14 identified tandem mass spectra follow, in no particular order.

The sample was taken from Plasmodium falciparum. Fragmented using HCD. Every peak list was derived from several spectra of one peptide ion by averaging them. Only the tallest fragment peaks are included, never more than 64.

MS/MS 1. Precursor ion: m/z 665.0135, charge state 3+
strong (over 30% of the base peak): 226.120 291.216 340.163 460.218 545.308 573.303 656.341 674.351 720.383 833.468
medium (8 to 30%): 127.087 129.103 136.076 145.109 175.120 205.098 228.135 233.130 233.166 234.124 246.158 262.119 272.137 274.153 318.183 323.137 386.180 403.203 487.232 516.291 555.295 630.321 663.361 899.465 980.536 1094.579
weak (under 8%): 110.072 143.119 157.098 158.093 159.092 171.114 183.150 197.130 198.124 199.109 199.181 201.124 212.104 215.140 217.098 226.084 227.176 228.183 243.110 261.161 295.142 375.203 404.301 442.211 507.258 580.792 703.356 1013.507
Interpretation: (itraq4)-EEGITPQNFLGFLNNR
Reliability: firm, 99%
Lower-ranked matches: nothing close
Modifications: an iTRAQ 4-plex tag on the N-terminus | Monoisotopic mass: 1992.0187 Da | Share of listed intensity explained: 77% | Backbone bonds with an ion: 11 of 15
Peak annotations: 720.38 is y6, 573.30 is b4, 460.22 is b3, 674.35 is b5, 656.34 is b5-H2O, 833.47 is y7, 226.12 is int PQ, 340.16 is int PQN, 545.31 is a4, 175.12 is y1, 274.15 is b1, 516.29 is y4, 663.36 is y5, 145.11 is intact tag, 386.18 is y3-NH3, 899.47 is b7, 318.18 is int FLG, 234.12 is int NF-CO, 233.17 is int FL-CO, 1094.58 is y9, 228.14 is int LN, 272.14 is y2-NH3, 980.54 is y8, 246.16 is a1, 555.30 is b4-H2O, 262.12 is int NF, 205.10 is int GF, 487.23 is int PQNF, 158.09 is y1-NH3, 442.21 is b3-H2O, 243.11 is int QN, 198.12 is int PQ-CO, 1013.51 is b8, 703.36 is y6-NH3, 375.20 is a2, 261.16 is int FL, 171.11 is int GI, 197.13 is int IT-H2O, 199.11 is int TP, 215.14 is int IT, 143.12 is int GI-CO

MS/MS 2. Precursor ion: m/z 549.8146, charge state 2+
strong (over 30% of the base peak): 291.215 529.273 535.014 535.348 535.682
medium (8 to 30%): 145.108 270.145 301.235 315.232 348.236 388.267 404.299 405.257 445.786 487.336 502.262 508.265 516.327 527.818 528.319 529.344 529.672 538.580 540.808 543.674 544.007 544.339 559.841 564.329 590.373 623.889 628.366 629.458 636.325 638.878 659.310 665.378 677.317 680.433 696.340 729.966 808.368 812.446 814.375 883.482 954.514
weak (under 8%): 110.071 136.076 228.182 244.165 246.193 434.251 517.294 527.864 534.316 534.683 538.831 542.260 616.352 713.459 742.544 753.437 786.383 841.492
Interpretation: (itraq4)-AAFTC(cam)IK(itraq4)
Reliability: firm, 99%
Lower-ranked matches: nothing close
Modifications: an iTRAQ 4-plex tag on the N-terminus, carbamidomethylation on C5 and an iTRAQ 4-plex tag on K7 | Monoisotopic mass: 1097.6147 Da | Share of listed intensity explained: 22% | Backbone bonds with an ion: 6 of 6
Peak annotations: 291.22 is y1, 145.11 is intact tag, 665.38 is y4, 404.30 is y2, 883.48 is y6, 564.33 is y3, 540.81 is parent-H2O^2+, 812.45 is y5, 677.32 is b5-H2O, 517.29 is b4-H2O, 434.25 is b3

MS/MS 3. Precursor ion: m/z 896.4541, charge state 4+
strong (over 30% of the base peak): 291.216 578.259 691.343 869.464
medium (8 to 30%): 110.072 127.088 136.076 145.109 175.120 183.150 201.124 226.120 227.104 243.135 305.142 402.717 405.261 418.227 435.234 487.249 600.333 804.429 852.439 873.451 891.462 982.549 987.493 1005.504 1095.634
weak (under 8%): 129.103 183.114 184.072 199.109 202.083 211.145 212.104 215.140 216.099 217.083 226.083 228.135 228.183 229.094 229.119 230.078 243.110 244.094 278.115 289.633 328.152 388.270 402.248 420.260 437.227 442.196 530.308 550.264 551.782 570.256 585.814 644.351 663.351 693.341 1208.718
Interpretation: (itraq4)-C(cam)IC(cam)ILSNPIPETNQTNSC(cam)QIIIPQNQLNR
Reliability: firm, 99%
Lower-ranked matches: nothing close
Modifications: an iTRAQ 4-plex tag on the N-terminus, carbamidomethylation on C1, carbamidomethylation on C3 and carbamidomethylation on C18 | Monoisotopic mass: 3581.7874 Da | Share of listed intensity explained: 67% | Backbone bonds with an ion: 15 of 28
Peak annotations: 869.46 is y7, 691.34 is b4, 578.26 is b3, 804.43 is b5, 1005.50 is b7, 183.15 is int PI-CO, 982.55 is y8, 1095.63 is y9, 873.45 is b6-H2O, 987.49 is b7-H2O, 175.12 is y1, 145.11 is intact tag, 227.10 is int PE, 891.46 is b6, 435.23 is y7^2+, 418.23 is b2, 305.14 is b1, 852.44 is y7-NH3, 201.12 is int LS, 226.12 is int PQ, 202.08 is int SN, 570.26 is int PETNQ, 216.10 is int TN, 644.35 is y5, 402.25 is y3, 228.14 is int LN, 212.10 is int NP, 243.11 is int NQ, 530.31 is y4, 663.35 is a4, 211.15 is int PI, 328.15 is int PET, 199.11 is int PE-CO, 183.11 is int LS-H2O, 1208.72 is y10, 184.07 is int SN-H2O, 442.20 is int PETN, 550.26 is a3

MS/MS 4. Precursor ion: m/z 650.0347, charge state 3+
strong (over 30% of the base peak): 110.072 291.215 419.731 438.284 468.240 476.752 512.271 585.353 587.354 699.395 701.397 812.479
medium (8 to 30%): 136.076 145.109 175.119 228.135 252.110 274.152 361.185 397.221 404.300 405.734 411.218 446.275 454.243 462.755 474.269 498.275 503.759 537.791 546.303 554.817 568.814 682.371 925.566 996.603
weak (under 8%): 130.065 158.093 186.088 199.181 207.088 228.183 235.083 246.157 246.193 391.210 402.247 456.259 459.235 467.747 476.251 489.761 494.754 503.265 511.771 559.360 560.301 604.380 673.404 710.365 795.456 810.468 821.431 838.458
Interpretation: (itraq4)-ESLLNHNAIINFFK(itraq4)
Reliability: firm, 99%
Lower-ranked matches: nothing close
Modifications: an iTRAQ 4-plex tag on the N-terminus and an iTRAQ 4-plex tag on K14 | Monoisotopic mass: 1947.0822 Da | Share of listed intensity explained: 81% | Backbone bonds with an ion: 13 of 13
Peak annotations: 476.75 is b7^2+, 512.27 is b8^2+, 291.22 is y1, 701.40 is b5, 438.28 is y2, 110.07 is H immonium, 585.35 is y3, 699.40 is y4, 812.48 is y5, 419.73 is b6^2+, 468.24 is b7-NH3^2+, 587.35 is b4, 474.27 is b3, 503.76 is b8-NH3^2+, 145.11 is intact tag, 925.57 is y6, 568.81 is b9^2+, 996.60 is y7, 446.28 is a3, 682.37 is b11^2+, 411.22 is b6-NH3^2+, 252.11 is int NH, 274.15 is b1, 228.14 is int LN, 361.19 is b2, 467.75 is b7-H2O^2+, 838.46 is b6, 559.36 is a4, 673.40 is a5, 560.30 is b9-NH3^2+, 456.26 is b3-H2O, 795.46 is y5-NH3, 503.27 is b8-H2O^2+, 246.16 is a1, 186.09 is int NA, 158.09 is int NA-CO, 810.47 is a6, 821.43 is b6-NH3

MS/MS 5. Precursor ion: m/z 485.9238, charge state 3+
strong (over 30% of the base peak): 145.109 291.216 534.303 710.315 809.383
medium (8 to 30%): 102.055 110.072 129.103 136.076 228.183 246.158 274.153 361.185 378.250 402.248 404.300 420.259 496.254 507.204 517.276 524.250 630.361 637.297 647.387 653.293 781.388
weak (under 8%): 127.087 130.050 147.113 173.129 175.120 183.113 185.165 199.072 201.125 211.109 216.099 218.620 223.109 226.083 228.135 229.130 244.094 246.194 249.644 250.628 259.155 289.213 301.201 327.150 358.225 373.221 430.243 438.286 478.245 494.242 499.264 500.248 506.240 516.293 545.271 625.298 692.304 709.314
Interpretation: (itraq4)-ESYEGVLNEK(itraq4)
Reliability: firm, 99%
Lower-ranked matches: nothing close
Modifications: an iTRAQ 4-plex tag on the N-terminus and an iTRAQ 4-plex tag on K10 | Monoisotopic mass: 1454.7497 Da | Share of listed intensity explained: 78% | Backbone bonds with an ion: 9 of 9
Peak annotations: 710.32 is b5, 291.22 is y1, 534.30 is y3, 809.38 is b6, 145.11 is intact tag, 420.26 is y2, 517.28 is y3-NH3, 524.25 is b3, 274.15 is b1, 136.08 is Y immonium, 647.39 is y4, 402.25 is y2-H2O, 496.25 is a3, 653.29 is b4, 361.19 is b2, 246.16 is a1, 630.36 is y4-NH3, 781.39 is a6, 102.06 is E immonium, 228.14 is int LN, 506.24 is b3-H2O, 692.30 is b5-H2O, 625.30 is a4, 216.10 is int NE-CO, 226.08 is int NE-H2O, 244.09 is int NE, 516.29 is y3-H2O

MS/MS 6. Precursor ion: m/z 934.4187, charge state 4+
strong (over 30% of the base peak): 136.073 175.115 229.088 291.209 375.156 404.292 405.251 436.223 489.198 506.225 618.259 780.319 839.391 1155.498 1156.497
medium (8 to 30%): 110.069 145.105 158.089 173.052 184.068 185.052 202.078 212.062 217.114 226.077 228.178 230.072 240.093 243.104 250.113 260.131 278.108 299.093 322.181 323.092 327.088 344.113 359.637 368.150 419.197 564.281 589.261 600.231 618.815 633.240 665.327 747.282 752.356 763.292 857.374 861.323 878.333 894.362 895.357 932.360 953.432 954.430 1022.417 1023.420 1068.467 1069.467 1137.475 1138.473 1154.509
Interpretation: (itraq4)-DEEDNNASTTGSNNITTISC(cam)DDSNK(itraq4)QDDNK(itraq4)
Reliability: good, 90%
Lower-ranked matches: nothing close
Modifications: an iTRAQ 4-plex tag on the N-terminus, carbamidomethylation on C20, an iTRAQ 4-plex tag on K25 and an iTRAQ 4-plex tag on K30 | Monoisotopic mass: 3733.6458 Da | Share of listed intensity explained: 15% | Backbone bonds with an ion: 9 of 29
Peak annotations: 291.21 is y1, 405.25 is y2, 260.13 is b1, 145.11 is intact tag, 861.32 is b6, 633.24 is b4, 857.37 is y12^2+, 747.28 is b5, 932.36 is b7, 618.82 is y8^2+

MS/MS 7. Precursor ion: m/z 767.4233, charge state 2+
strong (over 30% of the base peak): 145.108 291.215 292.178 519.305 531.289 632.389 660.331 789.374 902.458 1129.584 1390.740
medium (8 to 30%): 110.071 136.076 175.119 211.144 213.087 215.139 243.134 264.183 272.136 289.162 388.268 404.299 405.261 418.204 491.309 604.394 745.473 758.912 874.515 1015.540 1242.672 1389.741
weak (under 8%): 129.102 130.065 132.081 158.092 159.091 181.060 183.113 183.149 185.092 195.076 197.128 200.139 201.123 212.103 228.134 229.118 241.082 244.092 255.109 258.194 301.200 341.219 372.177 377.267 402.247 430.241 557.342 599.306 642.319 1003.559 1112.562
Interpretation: (itraq4)-FINIIEEIENR
Reliability: firm, 99%
Lower-ranked matches: nothing close
Modifications: an iTRAQ 4-plex tag on the N-terminus | Monoisotopic mass: 1532.8320 Da | Share of listed intensity explained: 71% | Backbone bonds with an ion: 10 of 10
Peak annotations: 519.31 is b3, 902.46 is y7, 632.39 is b4, 145.11 is intact tag, 292.18 is b1, 789.37 is y6, 1129.58 is y9, 531.29 is y4, 660.33 is y5, 289.16 is y2, 1242.67 is y10, 604.39 is a4, 1015.54 is y8, 175.12 is y1, 272.14 is y2-NH3, 405.26 is b2, 264.18 is a1, 745.47 is b5, 758.91 is parent-NH3^2+, 491.31 is a3, 215.14 is int IE-CO, 418.20 is y3, 874.52 is b6, 243.13 is int IE, 228.13 is int IN, 200.14 is int IN-CO, 642.32 is y5-H2O, 341.22 is int INI, 1003.56 is b7, 1112.56 is y9-NH3, 372.18 is int IEE, 158.09 is y1-NH3, 377.27 is a2, 244.09 is int EN

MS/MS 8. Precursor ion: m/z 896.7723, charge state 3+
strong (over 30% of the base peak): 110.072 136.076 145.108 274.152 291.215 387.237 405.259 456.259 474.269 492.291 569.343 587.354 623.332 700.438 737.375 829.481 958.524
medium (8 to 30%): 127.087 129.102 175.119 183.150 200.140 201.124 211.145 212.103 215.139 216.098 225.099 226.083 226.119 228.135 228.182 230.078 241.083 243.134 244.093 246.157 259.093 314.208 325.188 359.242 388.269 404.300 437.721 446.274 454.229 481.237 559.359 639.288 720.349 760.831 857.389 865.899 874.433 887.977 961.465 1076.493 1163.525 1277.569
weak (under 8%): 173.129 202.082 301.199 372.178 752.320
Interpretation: (itraq4)-EISLLEEPLNENSDSHNMSNK(itraq4)
Reliability: firm, 99%
Lower-ranked matches: nothing close
Modifications: an iTRAQ 4-plex tag on the N-terminus and an iTRAQ 4-plex tag on K21 | Monoisotopic mass: 2687.2952 Da | Share of listed intensity explained: 89% | Backbone bonds with an ion: 18 of 20
Peak annotations: 569.34 is b4-H2O, 291.22 is y1, 587.35 is b4, 474.27 is b3, 274.15 is b1, 456.26 is b3-H2O, 737.38 is y5, 700.44 is b5, 492.29 is y3, 829.48 is b6, 958.52 is b7, 387.24 is b2, 145.11 is intact tag, 623.33 is y4, 110.07 is H immonium, 405.26 is y2, 246.16 is a1, 961.47 is y7, 865.90 is y14^2+, 325.19 is int PLN, 559.36 is a4, 183.15 is int PL-CO, 874.43 is y6, 243.13 is int LE, 244.09 is int NE, 211.15 is int PL, 201.12 is int IS, 259.09 is int EE, 454.23 is int EPLN, 225.10 is int SH, 720.35 is y5-NH3, 1277.57 is y10, 437.72 is y6^2+, 760.83 is y12^2+, 1163.53 is y9, 481.24 is y7^2+, 226.08 is int NE-H2O, 228.14 is int LN, 216.10 is int NE-CO, 215.14 is int LE-CO, 1076.49 is y8, 359.24 is a2, 639.29 is y10^2+, 446.27 is a3, 314.21 is int ISL, 200.14 is int LN-CO, 241.08 is int EE-H2O, 752.32 is y12-NH3^2+, 202.08 is int NS, 173.13 is int IS-CO, 372.18 is int LEE

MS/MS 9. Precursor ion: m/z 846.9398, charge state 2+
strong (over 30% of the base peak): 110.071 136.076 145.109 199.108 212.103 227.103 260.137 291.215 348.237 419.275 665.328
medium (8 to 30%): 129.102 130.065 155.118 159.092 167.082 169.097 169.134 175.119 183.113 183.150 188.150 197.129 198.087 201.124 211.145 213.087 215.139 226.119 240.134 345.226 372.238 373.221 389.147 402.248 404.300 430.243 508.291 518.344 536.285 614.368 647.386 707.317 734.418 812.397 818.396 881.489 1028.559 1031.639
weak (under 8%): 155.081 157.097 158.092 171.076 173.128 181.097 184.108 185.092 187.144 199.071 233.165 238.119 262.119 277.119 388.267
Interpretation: (itraq4)-DIYEFFSEVAGK(itraq4)
Reliability: firm, 99%
Lower-ranked matches: nothing close
Modifications: an iTRAQ 4-plex tag on the N-terminus and an iTRAQ 4-plex tag on K12 | Monoisotopic mass: 1691.8650 Da | Share of listed intensity explained: 46% | Backbone bonds with an ion: 11 of 11
Peak annotations: 291.22 is y1, 136.08 is Y immonium, 665.33 is b4, 348.24 is y2, 419.28 is y3, 260.14 is b1, 145.11 is intact tag, 734.42 is y6, 518.34 is y4, 373.22 is b2, 536.29 is b3, 881.49 is y7, 508.29 is a3, 647.39 is y5, 812.40 is b5, 402.25 is y3-NH3, 345.23 is a2, 1028.56 is y8, 277.12 is int EF

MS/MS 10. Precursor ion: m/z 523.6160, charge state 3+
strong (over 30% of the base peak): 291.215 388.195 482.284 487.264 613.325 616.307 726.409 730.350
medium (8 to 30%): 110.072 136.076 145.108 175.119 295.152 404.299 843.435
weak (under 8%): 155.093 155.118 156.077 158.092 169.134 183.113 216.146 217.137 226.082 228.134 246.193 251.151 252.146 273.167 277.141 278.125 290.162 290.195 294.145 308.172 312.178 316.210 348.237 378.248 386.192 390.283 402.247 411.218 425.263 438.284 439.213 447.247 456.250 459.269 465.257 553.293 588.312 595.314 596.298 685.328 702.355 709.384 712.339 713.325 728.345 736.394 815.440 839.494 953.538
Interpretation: (itraq4)-AGDVENIIMGLHR
Reliability: firm, 99%
Lower-ranked matches: nothing close
Modifications: an iTRAQ 4-plex tag on the N-terminus | Monoisotopic mass: 1567.8262 Da | Share of listed intensity explained: 79% | Backbone bonds with an ion: 12 of 12
Peak annotations: 613.33 is y5, 730.35 is b6, 388.20 is b3, 482.28 is y4, 726.41 is y6, 616.31 is b5, 487.26 is b4, 175.12 is y1, 110.07 is H immonium, 843.44 is b7, 295.15 is y2-NH3, 145.11 is intact tag, 702.36 is a6, 312.18 is y2, 596.30 is y5-NH3, 815.44 is a7, 158.09 is y1-NH3, 425.26 is y3, 465.26 is y4-NH3, 308.17 is int GLH, 588.31 is a5, 459.27 is a4, 839.49 is y7, 713.33 is b6-NH3, 439.21 is int MGLH, 216.15 is b1, 709.38 is y6-NH3, 228.13 is int NI, 251.15 is int LH, 273.17 is b2, 712.34 is b6-H2O, 456.25 is int VENI, 953.54 is y8

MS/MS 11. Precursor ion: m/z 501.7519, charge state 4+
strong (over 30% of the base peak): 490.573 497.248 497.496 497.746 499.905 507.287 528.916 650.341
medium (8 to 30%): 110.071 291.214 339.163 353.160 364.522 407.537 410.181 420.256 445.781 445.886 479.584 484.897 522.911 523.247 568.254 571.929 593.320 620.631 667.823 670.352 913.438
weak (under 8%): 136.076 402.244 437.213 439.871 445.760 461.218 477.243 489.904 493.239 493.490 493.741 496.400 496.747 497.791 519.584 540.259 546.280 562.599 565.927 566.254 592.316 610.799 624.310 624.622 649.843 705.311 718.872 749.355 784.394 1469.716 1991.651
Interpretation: (itraq4)-EYMHNK(itraq4)ENYSEK(itraq4)
Reliability: firm, 99%
Lower-ranked matches: nothing close
Modifications: an iTRAQ 4-plex tag on the N-terminus, an iTRAQ 4-plex tag on K6 and an iTRAQ 4-plex tag on K12 | Monoisotopic mass: 2002.9784 Da | Share of listed intensity explained: 72% | Backbone bonds with an ion: 10 of 11
Peak annotations: 497.50 is parent-NH3^4+, 497.75 is parent-NH3^4+ iso1, 650.34 is y8^2+, 497.25 is parent-H2O^4+, 507.29 is y3, 499.91 is b9^3+, 528.92 is b10^3+, 353.16 is b4^2+, 593.32 is y7^2+, 407.54 is b7^3+, 667.82 is b8^2+, 410.18 is b5^2+, 568.25 is b3, 420.26 is y2, 110.07 is H immonium, 364.52 is b6^3+, 479.58 is y9^3+, 670.35 is y4, 291.21 is y1, 571.93 is b11^3+, 913.44 is y6, 136.08 is Y immonium, 749.36 is b9^2+, 610.80 is b7^2+, 718.87 is y9^2+, 784.39 is y5, 540.26 is a3, 705.31 is b4, 402.24 is y2-H2O, 437.21 is b2, 546.28 is b6^2+

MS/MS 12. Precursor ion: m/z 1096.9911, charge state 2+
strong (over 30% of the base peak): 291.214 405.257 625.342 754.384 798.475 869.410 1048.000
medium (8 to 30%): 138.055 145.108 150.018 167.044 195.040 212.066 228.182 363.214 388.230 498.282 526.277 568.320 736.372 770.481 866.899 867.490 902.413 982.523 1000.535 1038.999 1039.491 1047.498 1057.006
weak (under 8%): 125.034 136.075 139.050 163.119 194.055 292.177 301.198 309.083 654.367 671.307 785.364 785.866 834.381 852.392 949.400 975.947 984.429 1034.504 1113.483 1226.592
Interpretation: (itraq4)-FAYK(itraq4)S(ph)DEDDEGYNK(itraq4)
Reliability: firm, 99%
Lower-ranked matches: nothing close
Modifications: an iTRAQ 4-plex tag on the N-terminus, an iTRAQ 4-plex tag on K4, phosphorylation on S5 and an iTRAQ 4-plex tag on K14 | Monoisotopic mass: 2191.9676 Da | Share of listed intensity explained: 79% | Backbone bonds with an ion: 12 of 13
Peak annotations: 1048.00 is parent-H3PO4^2+, 291.21 is y1, 625.34 is y4, 405.26 is y2, 754.38 is y5, 798.48 is b4, 869.41 is y6, 388.23 is y2-NH3, 145.11 is intact tag, 498.28 is a3, 736.37 is y5-H2O, 982.52 is b6-H3PO4, 568.32 is y3, 867.49 is b5-H3PO4, 526.28 is b3, 770.48 is a4, 902.41 is y13-H3PO4^2+, 866.90 is y12-H3PO4^2+, 363.21 is b2, 984.43 is y7, 136.08 is Y immonium, 785.87 is y11-H3PO4^2+ iso1, 1226.59 is b8-H3PO4, 785.36 is y11-H3PO4^2+, 671.31 is b9-H3PO4^2+, 1113.48 is y8, 852.39 is y6-NH3, 292.18 is b1

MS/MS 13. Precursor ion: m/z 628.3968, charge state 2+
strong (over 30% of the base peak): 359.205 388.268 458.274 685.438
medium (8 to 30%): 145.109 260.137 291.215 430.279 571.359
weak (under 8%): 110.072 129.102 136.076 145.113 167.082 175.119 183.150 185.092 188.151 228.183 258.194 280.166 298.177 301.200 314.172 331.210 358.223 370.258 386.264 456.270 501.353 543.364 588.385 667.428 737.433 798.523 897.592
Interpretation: (itraq4)-DVVIPSIPK(itraq4)
Reliability: firm, 99%
Lower-ranked matches: nothing close
Modifications: an iTRAQ 4-plex tag on the N-terminus and an iTRAQ 4-plex tag on K9 | Monoisotopic mass: 1254.7791 Da | Share of listed intensity explained: 91% | Backbone bonds with an ion: 8 of 8
Peak annotations: 388.27 is y2, 458.27 is b3, 359.21 is b2, 685.44 is y5, 260.14 is b1, 571.36 is b4, 291.22 is y1, 430.28 is a3, 145.11 is intact tag, 331.21 is a2, 798.52 is y6, 501.35 is y3, 280.17 is int IPS-H2O, 543.36 is a4, 185.09 is int PS, 298.18 is int IPS, 370.26 is y2-H2O, 588.39 is y4, 167.08 is int PS-H2O, 667.43 is y5-H2O, 897.59 is y7, 737.43 is b6-H2O

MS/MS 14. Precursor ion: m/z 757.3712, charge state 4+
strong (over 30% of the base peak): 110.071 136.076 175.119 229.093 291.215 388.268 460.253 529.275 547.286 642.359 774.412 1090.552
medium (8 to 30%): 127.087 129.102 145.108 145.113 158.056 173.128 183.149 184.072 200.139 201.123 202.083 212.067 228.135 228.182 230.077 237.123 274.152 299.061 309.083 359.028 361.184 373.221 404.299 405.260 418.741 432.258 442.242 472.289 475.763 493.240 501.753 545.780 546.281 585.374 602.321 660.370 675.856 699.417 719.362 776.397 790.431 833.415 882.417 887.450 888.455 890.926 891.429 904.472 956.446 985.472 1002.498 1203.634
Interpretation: (itraq4)-ESVSLNNNIMDNNSFLWNNK(itraq4)NDR
Reliability: firm, 99%
Lower-ranked matches: nothing close
Modifications: an iTRAQ 4-plex tag on the N-terminus and an iTRAQ 4-plex tag on K20 | Monoisotopic mass: 3025.4556 Da | Share of listed intensity explained: 59% | Backbone bonds with an ion: 18 of 22
Peak annotations: 529.28 is b4-H2O, 547.29 is b4, 460.25 is b3, 175.12 is y1, 229.09 is int NN, 774.41 is b6, 642.36 is b5-H2O, 1090.55 is y7, 145.11 is intact tag, 904.47 is y6, 888.46 is b7, 361.18 is b2, 184.07 is int NS-H2O, 660.37 is b5, 432.26 is a3, 274.15 is b1, 200.14 is int LN-CO, 1002.50 is b8, 1203.63 is y8, 546.28 is y7^2+ iso1, 956.45 is y14^2+, 228.14 is int LN, 545.78 is y7^2+, 230.08 is int DN, 790.43 is y5, 833.42 is y12^2+, 891.43 is y13^2+ iso1, 602.32 is y8^2+, 442.24 is b3-H2O, 985.47 is b8-NH3, 887.45 is y6-NH3, 776.40 is y11^2+, 890.93 is y13^2+, 675.86 is y9^2+, 201.12 is int SL, 173.13 is int SL-CO, 882.42 is y13-NH3^2+, 202.08 is int NS